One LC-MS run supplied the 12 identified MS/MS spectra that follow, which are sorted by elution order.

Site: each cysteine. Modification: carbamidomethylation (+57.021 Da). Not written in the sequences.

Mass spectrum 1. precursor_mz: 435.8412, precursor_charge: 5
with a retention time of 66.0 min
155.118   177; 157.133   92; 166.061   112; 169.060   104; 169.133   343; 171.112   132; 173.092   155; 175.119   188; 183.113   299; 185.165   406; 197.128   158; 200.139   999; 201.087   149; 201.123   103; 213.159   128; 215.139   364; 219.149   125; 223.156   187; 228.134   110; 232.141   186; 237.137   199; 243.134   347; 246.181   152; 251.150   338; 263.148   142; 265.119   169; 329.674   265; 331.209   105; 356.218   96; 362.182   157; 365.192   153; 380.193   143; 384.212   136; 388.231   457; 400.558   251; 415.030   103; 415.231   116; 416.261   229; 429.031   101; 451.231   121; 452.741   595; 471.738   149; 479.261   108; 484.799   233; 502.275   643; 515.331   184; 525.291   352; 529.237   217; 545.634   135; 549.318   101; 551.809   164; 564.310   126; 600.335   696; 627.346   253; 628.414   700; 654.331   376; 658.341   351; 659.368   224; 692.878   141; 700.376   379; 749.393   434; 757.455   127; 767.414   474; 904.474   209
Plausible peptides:
#1 NLAELHIGQPVVHLEHGVGR: 99%
Chemical formula: C96H155N31O27 | Calculated mass: 2174.1709 Da | Mass error: -0.6 ppm | Protein's organism: Escherichia coli | Order not fixed by the main ion series: N1-L2, A3-L5, H6-I7, G8-Q9
Interpreted peaks: 169.13: internal PV-CO | 171.11: internal IG | 173.09: internal AE-CO | 175.12: y1+ | 197.13: internal PV | 200.14: a2+ | 201.09: internal AE | 215.14: internal EL-CO | 223.16: internal LH-CO | 228.13: b2+ | 232.14: y2+ | 237.14: internal VH | 243.13: internal EL | 251.15: internal LH | 263.15: y5++ | 331.21: y3+ | 362.18: internal ELH-H2O | 380.19: internal ELH | 384.21: y7++ | 388.23: y4+ | 400.56: y11+++ | 451.23: internal AELH | 452.74: y8++ | 479.26: internal VHLE | 502.28: y9++ | 525.29: y5+ | 545.63: y15+++ | 551.81: y10++ | 600.34: y11++ | 654.33: y6+ | 692.88: y13++ | 767.41: y7+ | 904.47: y8+

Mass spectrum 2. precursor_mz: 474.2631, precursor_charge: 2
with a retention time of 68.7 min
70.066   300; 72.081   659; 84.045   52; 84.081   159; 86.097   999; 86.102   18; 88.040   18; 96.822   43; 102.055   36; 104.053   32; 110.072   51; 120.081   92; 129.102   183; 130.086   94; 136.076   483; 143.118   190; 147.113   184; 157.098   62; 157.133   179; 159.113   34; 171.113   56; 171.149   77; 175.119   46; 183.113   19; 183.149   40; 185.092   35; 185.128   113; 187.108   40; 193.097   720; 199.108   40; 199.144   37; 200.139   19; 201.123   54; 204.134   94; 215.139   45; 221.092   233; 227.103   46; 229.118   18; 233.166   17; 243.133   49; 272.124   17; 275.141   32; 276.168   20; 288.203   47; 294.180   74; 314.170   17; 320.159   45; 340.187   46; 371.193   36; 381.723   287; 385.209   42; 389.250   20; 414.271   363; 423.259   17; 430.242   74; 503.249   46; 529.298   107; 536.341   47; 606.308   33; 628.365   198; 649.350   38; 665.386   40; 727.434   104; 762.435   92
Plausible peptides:
#1 GYVVDPLGK: 99%
Chemical formula: C44H70N10O13 | Calculated mass: 946.5124 Da | Mass error: -0.8 ppm | Protein's organism: Escherichia coli | Order not fixed by the main ion series: G1-Y2, P6-L7
Interpreted peaks: 70.07: immonium P | 72.08: immonium V | 84.08: immonium K-NH3 | 86.10: immonium L/I | 88.04: immonium D | 129.10: y1-H2O+ | 130.09: y1-NH3+ | 136.08: immonium Y | 143.12: internal LG-CO | 147.11: y1+ | 171.11: internal LG | 171.15: internal VV-CO | 187.11: y2-NH3+ | 193.10: a2+ | 199.14: internal VV | 204.13: y2+ | 221.09: b2+ | 314.17: internal VVD | 320.16: b3+ | 414.27: y4+ | 529.30: y5+ | 628.37: y6+ | 727.43: y7+

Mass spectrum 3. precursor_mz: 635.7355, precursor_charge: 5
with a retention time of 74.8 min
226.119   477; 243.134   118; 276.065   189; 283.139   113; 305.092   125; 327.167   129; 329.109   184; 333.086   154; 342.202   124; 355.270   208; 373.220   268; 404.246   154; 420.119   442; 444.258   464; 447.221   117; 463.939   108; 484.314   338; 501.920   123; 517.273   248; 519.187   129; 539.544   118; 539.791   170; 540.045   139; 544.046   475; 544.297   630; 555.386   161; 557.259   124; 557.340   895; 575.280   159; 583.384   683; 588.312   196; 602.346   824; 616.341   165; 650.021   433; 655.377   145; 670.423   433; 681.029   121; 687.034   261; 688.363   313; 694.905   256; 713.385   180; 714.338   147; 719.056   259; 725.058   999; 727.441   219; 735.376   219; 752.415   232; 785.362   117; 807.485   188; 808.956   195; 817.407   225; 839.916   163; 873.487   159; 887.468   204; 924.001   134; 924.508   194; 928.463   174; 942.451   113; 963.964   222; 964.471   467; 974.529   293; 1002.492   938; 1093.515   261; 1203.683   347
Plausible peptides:
#1 KILEVSGCDPQTTELDGKPLADHLLAPTR: 99%
Chemical formula: C137H228N38O46S | Calculated mass: 3173.6391 Da | Mass error: +0.6 ppm | Protein's organism: Escherichia coli | Order not fixed by the main ion series: K1-L3, S6-G7, P10-Q11, G17-K18, P19-D22, H23-L24, P27-R29
Interpreted peaks: 226.12: internal PQ | 243.13: internal LE | 276.07: internal CD | 305.09: internal SGC | 327.17: internal PQT | 333.09: internal GCD | 342.20: internal LEV | 355.27: b3+ | 373.22: y3+ | 404.25: y7++ | 420.12: internal SGCD | 444.26: y4+ | 484.31: b4+ | 555.39: a5+ | 557.26: internal PQTTE | 557.34: y5+ | 583.38: b5+ | 602.35: y11++ | 616.34: y17+++ | 650.02: y18+++ | 694.91: y13++ | 725.06: y20+++ | 727.44: b7+ | 752.42: y14++ | 807.49: y7+ | 808.96: y15++ | 873.49: y16++ | 887.47: b8+ | 924.00: y17++ | 924.51: y17++ isotope | 974.53: y18++ | 1002.49: b9+ | 1203.68: y11+

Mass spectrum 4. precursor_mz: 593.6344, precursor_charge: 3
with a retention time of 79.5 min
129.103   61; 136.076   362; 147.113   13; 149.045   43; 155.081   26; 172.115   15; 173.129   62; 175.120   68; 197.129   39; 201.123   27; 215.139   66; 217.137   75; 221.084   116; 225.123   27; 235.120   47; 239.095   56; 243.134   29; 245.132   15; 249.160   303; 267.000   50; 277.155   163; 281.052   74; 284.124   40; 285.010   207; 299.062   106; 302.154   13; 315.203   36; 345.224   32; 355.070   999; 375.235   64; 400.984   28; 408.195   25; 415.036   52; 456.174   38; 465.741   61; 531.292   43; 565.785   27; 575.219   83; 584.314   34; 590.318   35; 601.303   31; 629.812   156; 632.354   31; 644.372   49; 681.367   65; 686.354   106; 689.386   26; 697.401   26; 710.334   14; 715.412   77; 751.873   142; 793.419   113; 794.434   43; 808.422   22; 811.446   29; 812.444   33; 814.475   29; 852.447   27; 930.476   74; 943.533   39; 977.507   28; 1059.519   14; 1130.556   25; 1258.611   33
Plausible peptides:
#1 YLMIGAAEHGFVDTVR: 99%
Chemical formula: C80H123N21O23S | Calculated mass: 1777.8821 Da | Mass error: -0.4 ppm | Protein's organism: Escherichia coli | Order not fixed by the main ion series: G10-D13, T14-V15
Interpreted peaks: 136.08: immonium Y | 175.12: y1+ | 249.16: a2+ | 277.16: b2+ | 302.15: internal MIG | 375.24: y3+ | 408.20: b3+ | 465.74: y8++ | 565.79: y10++ | 601.30: y11++ | 629.81: y12++ | 686.35: y13++ | 751.87: y14++ | 793.42: y7+ | 808.42: y15++ | 930.48: y8+ | 1059.52: y9+ | 1130.56: y10+ | 1258.61: y12+
Likely also present: ALRDQLNPGEYGLFLGTAHPAK [z=4] - 147.11: y1+ | 315.20: y3+ | 584.31: b5+ | 681.37: y7+ | 697.40: b6+ | 811.45: b7+

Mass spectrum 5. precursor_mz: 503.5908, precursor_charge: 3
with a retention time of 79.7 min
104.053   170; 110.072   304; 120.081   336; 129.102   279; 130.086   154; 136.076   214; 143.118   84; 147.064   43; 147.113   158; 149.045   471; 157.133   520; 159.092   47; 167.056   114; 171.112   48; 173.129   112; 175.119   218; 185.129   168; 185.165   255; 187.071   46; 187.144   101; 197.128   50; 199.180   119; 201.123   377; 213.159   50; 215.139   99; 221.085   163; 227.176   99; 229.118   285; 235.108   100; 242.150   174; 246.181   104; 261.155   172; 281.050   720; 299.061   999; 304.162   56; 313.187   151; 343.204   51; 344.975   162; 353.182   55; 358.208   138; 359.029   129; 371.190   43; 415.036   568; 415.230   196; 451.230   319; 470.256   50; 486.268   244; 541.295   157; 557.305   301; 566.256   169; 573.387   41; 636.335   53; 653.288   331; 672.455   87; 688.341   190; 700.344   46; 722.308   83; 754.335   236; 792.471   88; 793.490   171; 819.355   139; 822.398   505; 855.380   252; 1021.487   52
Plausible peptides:
#1 VELQALTTSDFER: 99%
Chemical formula: C65H105N17O24 | Calculated mass: 1507.7518 Da | Mass error: -0.8 ppm | Protein's organism: Escherichia coli | Order not fixed by the main ion series: V1-E2, L3-Q4
Interpreted peaks: 120.08: immonium F | 175.12: y1+ | 201.12: a2+ | 229.12: b2+ | 304.16: y2+ | 313.19: internal LQA | 353.18: internal ELQ-H2O | 371.19: internal ELQ | 451.23: y3+ | 470.26: b4+ | 541.30: b5+ | 566.26: y4+ | 653.29: y5+ | 754.34: y6+ | 855.38: y7+ | 1021.49: y9-H2O+

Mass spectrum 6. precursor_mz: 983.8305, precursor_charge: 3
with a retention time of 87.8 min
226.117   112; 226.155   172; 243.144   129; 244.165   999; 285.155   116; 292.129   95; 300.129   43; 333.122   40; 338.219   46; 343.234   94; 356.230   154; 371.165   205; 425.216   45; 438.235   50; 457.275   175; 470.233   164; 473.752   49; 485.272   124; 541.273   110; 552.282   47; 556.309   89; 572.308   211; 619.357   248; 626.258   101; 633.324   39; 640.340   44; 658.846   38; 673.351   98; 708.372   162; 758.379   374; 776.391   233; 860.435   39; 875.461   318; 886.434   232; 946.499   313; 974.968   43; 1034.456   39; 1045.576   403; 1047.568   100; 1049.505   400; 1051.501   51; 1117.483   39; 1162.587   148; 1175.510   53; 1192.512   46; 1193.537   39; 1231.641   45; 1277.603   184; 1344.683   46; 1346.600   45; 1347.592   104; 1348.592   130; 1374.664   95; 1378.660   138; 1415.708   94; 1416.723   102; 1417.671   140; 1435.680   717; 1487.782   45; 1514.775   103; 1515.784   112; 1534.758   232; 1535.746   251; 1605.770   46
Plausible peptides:
#1 NKIEAGYVAVGQNAVGTDLYQWDNVPK: 99%
Chemical formula: C132H201N35O42 | Calculated mass: 2948.4668 Da | Mass error: +1.0 ppm | Protein's organism: Escherichia coli | Order not fixed by the main ion series: N1-K2, G6-Y7, G11-Q12, P26-K27
Interpreted peaks: 226.12: b2-NH3+ | 226.16: y2-H2O+ | 243.14: b2+ | 244.17: y2+ | 285.16: internal VGQ | 292.13: internal YQ | 300.13: internal GQN | 338.22: b3-H2O+ | 343.23: y3+ | 356.23: b3+ | 371.17: internal GQNA | 438.24: b8++ | 457.28: y4+ | 473.75: b9++ | 485.27: b4+ | 556.31: b5+ | 572.31: y5+ | 708.37: b14++ | 758.38: y6+ | 776.39: b7+ | 860.44: y15++ | 875.46: b8+ | 886.43: y7+ | 946.50: b9+ | 1045.58: b10+ | 1049.51: y8+ | 1162.59: y9+ | 1277.60: y10+ | 1344.68: b13+ | 1378.66: y11+ | 1415.71: b14+ | 1416.72: b14+ isotope | 1417.67: y12-H2O+ | 1435.68: y12+ | 1514.78: b15+ | 1515.78: b15+ isotope | 1534.76: y13+ | 1605.77: y14+

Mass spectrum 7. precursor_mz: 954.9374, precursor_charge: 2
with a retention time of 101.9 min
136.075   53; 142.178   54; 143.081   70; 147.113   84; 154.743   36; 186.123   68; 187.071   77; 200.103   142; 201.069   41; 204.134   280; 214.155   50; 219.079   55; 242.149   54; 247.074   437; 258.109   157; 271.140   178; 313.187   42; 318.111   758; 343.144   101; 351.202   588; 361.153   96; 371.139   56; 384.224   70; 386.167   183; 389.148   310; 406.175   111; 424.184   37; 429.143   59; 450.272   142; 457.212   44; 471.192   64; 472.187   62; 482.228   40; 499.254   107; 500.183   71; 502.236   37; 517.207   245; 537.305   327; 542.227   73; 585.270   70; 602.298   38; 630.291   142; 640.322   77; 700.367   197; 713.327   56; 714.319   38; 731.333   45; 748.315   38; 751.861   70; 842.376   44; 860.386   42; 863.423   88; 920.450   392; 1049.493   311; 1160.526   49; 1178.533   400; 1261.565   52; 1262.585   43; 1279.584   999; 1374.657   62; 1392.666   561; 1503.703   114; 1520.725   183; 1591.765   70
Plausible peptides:
#1 MDAAQLTEEGYYSVFGK: 99%
Chemical formula: C85H125N19O29S | Calculated mass: 1907.8611 Da | Mass error: -0.5 ppm | Protein's organism: Escherichia coli | Order not fixed by the main ion series: M1-D2
Interpreted peaks: 136.08: immonium Y | 143.08: internal AA | 147.11: y1+ | 186.12: y2-H2O+ | 187.07: internal DA | 200.10: internal AQ | 204.13: y2+ | 214.16: internal QL-CO | 219.08: a2+ | 242.15: internal QL | 247.07: b2+ | 258.11: internal DAA | 271.14: internal AAQ | 313.19: internal AQL | 318.11: b3+ | 351.20: y3+ | 361.15: a4+ | 371.14: b4-H2O+ | 384.22: internal AAQL | 386.17: internal DAAQ | 389.15: b4+ | 450.27: y4+ | 500.18: b5-NH3+ | 517.21: b5+ | 537.31: y5+ | 602.30: a6+ | 630.29: b6+ | 700.37: y6+ | 713.33: b7-H2O+ | 714.32: b7-NH3+ | 731.33: b7+ | 751.86: y13-H2O++ | 842.38: b8-H2O+ | 860.39: b8+ | 863.42: y7+ | 920.45: y8+ | 1049.49: y9+ | 1160.53: y10-H2O+ | 1178.53: y10+ | 1261.57: y11-H2O+ | 1279.58: y11+ | 1374.66: y12-H2O+ | 1392.67: y12+ | 1503.70: y13-NH3+ | 1520.73: y13+ | 1591.77: y14+

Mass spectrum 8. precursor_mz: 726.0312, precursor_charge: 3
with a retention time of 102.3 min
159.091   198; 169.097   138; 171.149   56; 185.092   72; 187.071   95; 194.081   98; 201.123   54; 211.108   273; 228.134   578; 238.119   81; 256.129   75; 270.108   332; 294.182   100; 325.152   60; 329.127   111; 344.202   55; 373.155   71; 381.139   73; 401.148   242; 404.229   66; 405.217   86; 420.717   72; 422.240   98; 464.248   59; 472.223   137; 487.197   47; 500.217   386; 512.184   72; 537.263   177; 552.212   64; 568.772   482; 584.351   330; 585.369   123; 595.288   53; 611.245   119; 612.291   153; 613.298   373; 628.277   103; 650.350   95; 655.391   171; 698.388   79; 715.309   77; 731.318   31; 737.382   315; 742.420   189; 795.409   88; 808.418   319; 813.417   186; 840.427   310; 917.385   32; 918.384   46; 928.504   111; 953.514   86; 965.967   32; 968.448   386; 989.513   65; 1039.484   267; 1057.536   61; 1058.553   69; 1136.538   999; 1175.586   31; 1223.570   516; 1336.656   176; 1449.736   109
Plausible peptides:
#1 VQPGDMVLLSPACASLDQFK: 99%
Chemical formula: C95H154N24O30S2 | Calculated mass: 2175.0704 Da | Mass error: +0.6 ppm | Protein's organism: Escherichia coli | Order not fixed by the main ion series: V1-Q2, P3-M6, F19-K20
Interpreted peaks: 169.10: internal PA | 185.09: internal SP | 201.12: internal LS | 211.11: b2-NH3+ | 228.13: b2+ | 238.12: internal SPA-H2O | 256.13: internal SPA | 270.11: internal PGD | 294.18: y2+ | 329.13: internal PAC | 344.20: internal MVL | 401.15: internal PGDM | 404.23: y3-H2O+ | 405.22: y3-NH3+ | 422.24: y3+ | 487.20: internal PACAS | 500.22: internal PGDMV | 537.26: y4+ | 568.77: y10++ | 611.25: b6-NH3+ | 612.29: y11++ | 613.30: internal PGDMVL | 628.28: b6+ | 650.35: y5+ | 737.38: y6+ | 808.42: y7+ | 840.43: b8+ | 953.51: b9+ | 965.97: y18-H2O++ | 968.45: y8+ | 1039.48: y9+ | 1136.54: y10+ | 1223.57: y11+ | 1336.66: y12+ | 1449.74: y13+

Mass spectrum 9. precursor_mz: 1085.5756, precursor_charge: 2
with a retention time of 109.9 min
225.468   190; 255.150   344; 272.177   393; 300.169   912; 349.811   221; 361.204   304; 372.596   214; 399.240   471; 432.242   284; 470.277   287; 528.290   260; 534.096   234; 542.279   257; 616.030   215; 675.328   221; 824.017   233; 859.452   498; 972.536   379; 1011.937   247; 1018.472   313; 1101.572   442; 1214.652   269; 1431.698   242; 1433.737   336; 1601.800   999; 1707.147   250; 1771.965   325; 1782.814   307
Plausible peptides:
#1 WLVAVDGSQIEIALDQGEVK: 99%
Chemical formula: C97H156N24O32 | Calculated mass: 2169.1317 Da | Mass error: +2.3 ppm | Protein's organism: Escherichia coli | Order not fixed by the main ion series: W1-L2, D6-Q9, A13-L14, D15-Q16, G17-K20
Interpreted peaks: 272.18: a2+ | 300.17: b2+ | 399.24: b3+ | 432.24: y4+ | 470.28: b4+ | 542.28: y10-H2O++ | 675.33: y6+ | 859.45: y8+ | 972.54: y9+ | 1101.57: y10+ | 1214.65: y11+ | 1601.80: y15+

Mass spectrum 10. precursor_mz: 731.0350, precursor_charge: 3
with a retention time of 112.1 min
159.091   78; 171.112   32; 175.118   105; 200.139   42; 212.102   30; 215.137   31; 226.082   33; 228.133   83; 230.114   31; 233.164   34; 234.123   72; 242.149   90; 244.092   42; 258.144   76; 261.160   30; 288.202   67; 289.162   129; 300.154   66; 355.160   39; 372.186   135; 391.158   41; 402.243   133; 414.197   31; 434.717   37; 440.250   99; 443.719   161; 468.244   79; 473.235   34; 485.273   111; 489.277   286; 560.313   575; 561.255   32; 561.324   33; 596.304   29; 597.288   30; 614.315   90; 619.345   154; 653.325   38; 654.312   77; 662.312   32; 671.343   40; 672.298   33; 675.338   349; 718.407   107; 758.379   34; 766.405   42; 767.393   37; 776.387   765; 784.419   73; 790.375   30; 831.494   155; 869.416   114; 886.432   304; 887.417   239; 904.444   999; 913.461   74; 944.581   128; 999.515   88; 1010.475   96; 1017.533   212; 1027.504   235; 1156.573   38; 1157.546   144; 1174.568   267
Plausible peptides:
#1 SGLNLEGLENFIQTDASINR: 99%
Chemical formula: C93H151N27O34 | Calculated mass: 2190.0917 Da | Mass error: -3.9 ppm | Protein's organism: Escherichia coli | Order not fixed by the main ion series: S1-L3
Interpreted peaks: 171.11: internal GL | 175.12: y1+ | 200.14: internal LN-CO | 212.10: internal QT-H2O | 226.08: internal EN-H2O | 228.13: internal LN | 230.11: internal QT | 233.16: internal FI-CO | 242.15: internal IQ | 244.09: internal EN | 258.14: b3+ | 261.16: internal FI | 289.16: y2+ | 300.15: internal LEG | 355.16: b4-NH3+ | 372.19: b4+ | 391.16: internal ENF | 402.24: y3+ | 414.20: internal NLEG | 443.72: y8-H2O++ | 468.24: b5-NH3+ | 485.27: b5+ | 489.28: y4+ | 560.31: y5+ | 596.30: b6-H2O+ | 597.29: b6-NH3+ | 614.32: b6+ | 653.33: b7-H2O+ | 654.31: b7-NH3+ | 671.34: b7+ | 675.34: y6+ | 758.38: y7-H2O+ | 766.41: b8-H2O+ | 767.39: b8-NH3+ | 776.39: y7+ | 784.42: b8+ | 886.43: y8-H2O+ | 887.42: y8-NH3+ | 904.44: y8+ | 913.46: b9+ | 999.52: y9-H2O+ | 1010.48: b10-NH3+ | 1017.53: y9+ | 1027.50: b10+ | 1156.57: b11-H2O+ | 1157.55: b11-NH3+ | 1174.57: b11+
Likely also present: MSADLLIVPFIDK [z=2] - 619.35: y5+ | 718.41: y6+ | 831.49: y7+ | 944.58: y8+

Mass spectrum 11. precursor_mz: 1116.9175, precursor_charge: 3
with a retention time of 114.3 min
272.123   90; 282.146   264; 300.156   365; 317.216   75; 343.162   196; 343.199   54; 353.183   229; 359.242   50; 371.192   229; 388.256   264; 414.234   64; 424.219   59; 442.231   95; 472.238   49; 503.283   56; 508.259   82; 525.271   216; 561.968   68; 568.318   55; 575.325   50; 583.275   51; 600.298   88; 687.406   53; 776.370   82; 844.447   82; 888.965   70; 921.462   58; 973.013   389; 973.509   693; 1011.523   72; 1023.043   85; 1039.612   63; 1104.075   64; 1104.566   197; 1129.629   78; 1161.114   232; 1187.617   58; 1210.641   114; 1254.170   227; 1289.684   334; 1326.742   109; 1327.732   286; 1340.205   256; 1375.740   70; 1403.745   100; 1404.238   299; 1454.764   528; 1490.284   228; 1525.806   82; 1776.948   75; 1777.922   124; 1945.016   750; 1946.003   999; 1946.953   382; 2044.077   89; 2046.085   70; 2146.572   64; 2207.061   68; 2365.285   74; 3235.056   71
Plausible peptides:
#1 EAVAATGATASVIYVPAPFCKDSILEAIDAGIK: 90%
Chemical formula: C150H242N36O48S | Calculated mass: 3347.7323 Da | Mass error: -0.5 ppm | Protein's organism: Escherichia coli | Order not fixed by the main ion series: E1-V3, A8-I13, P16-A17, P18-E26, A27-I28, G31-K33
Interpreted peaks: 282.15: b3-H2O+ | 300.16: b3+ | 317.22: y3+ | 343.20: a4+ | 353.18: b4-H2O+ | 371.19: b4+ | 388.26: y4+ | 414.23: a5+ | 424.22: b5-H2O+ | 442.23: b5+ | 503.28: y5+ | 525.27: b6-H2O+ | 600.30: b7+ | 687.41: y7+ | 888.97: y16++ | 973.01: y18++ | 973.51: y18++ isotope | 1011.52: b12-H2O+ | 1104.08: y20++ | 1403.75: y27++ | 1404.24: y27++ isotope | 1945.02: y18+ | 1946.00: y18+ isotope | 2044.08: y19+

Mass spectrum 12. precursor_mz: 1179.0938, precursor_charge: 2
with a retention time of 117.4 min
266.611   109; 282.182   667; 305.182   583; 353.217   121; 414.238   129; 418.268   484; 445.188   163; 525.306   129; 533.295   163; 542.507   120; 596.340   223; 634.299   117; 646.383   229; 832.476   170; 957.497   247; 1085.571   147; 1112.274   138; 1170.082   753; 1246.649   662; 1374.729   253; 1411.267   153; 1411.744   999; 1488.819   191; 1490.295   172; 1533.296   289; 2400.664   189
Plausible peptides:
#1 ETVDFYDLKGDLESVLDLTGK: 90%
Chemical formula: C105H165N23O38 | Calculated mass: 2356.1686 Da | Mass error: +1.9 ppm | Protein's organism: Escherichia coli | Order not fixed by the main ion series: E1-D4, F5-L8, G10-E13, S14-V15, T19-K21
Interpreted peaks: 305.18: y3+ | 414.24: internal DLKG | 418.27: y4+ | 445.19: b4+ | 533.30: y5+ | 646.38: y6+ | 832.48: y8+ | 1170.08: prec-H2O++ | 1246.65: y12+ | 1374.73: y13+

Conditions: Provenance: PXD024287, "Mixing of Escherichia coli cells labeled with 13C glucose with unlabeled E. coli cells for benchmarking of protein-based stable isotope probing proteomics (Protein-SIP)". Sample species: Escherichia coli. SDT lysis at 95 °C, FASP tryptic digestion; 400 ng peptides on a C18 precolumn and 50 cm PepMap C18 EASY-Spray column, 140 min gradient, Q Exactive Plus, MS1 resolution 70,000. Sample conditions: strain: K-12; material: cell pellet; medium: M9 minimal medium with glucose. The proteins were cleaved with trypsin. Fragmentation was carried out by HCD, with Q Exactive Plus as the instrument.